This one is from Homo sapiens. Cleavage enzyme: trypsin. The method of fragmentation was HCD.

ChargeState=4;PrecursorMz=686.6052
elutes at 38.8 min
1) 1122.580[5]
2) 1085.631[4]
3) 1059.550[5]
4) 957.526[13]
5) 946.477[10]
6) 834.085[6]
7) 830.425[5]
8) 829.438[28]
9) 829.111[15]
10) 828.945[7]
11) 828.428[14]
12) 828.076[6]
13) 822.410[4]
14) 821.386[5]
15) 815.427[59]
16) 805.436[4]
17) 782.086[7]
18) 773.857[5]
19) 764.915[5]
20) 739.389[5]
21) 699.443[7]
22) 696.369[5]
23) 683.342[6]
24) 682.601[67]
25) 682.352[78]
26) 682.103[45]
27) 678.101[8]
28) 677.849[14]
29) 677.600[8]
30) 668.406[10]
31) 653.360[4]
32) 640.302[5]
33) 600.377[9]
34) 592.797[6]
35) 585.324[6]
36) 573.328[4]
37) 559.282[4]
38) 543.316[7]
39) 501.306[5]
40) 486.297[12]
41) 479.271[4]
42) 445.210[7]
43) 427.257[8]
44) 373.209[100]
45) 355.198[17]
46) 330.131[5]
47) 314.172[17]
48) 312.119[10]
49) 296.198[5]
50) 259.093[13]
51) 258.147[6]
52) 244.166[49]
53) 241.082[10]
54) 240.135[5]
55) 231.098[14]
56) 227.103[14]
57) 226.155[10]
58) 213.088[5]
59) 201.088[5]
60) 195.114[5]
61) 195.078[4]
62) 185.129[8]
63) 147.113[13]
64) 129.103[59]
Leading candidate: EEAAKEEATKEEEAIKEEVVKEPK
Est. probability: 0.90
Mods: none
Mass error: +3.9 ppm
Explained intensity: 73%
Backbone bonds with an ion: 11 of 23
From protein: Cell cycle and apoptosis regulator protein 2 (CCAR2, Q8N163)
Observed mass: 2742.392 Da
Residues whose order the peaks leave open: A4-K10, E11-I15
Ions assigned: 129.103: y1-H2O+, 147.113: y1+, 185.129: internal AI, 201.088: internal EA, 226.155: y2-H2O+, 227.103: internal EP, 231.098: a2+, 240.135: internal KE-H2O, 241.082: b2-H2O+, 244.166: y2+, 258.147: internal KE, 259.093: b2+, 312.119: b3-H2O+, 314.172: internal EAI, 330.131: b3+, 355.198: y3-H2O+, 373.209: y3+, 479.271: y8++, 501.306: y4+, 543.316: y9++, 600.377: y5+, 640.302: b6-H2O+, 682.103: prec-H2O++++, 682.352: prec-NH3++++, 682.601: prec-NH3++++ isotope, 699.443: y6+, 805.436: y21+++, 821.386: b15-NH3++, 828.945: y14++, 829.111: y22+++, 829.438: y22+++ isotope, 834.085: b22+++, 957.526: y8+, 1085.631: y9+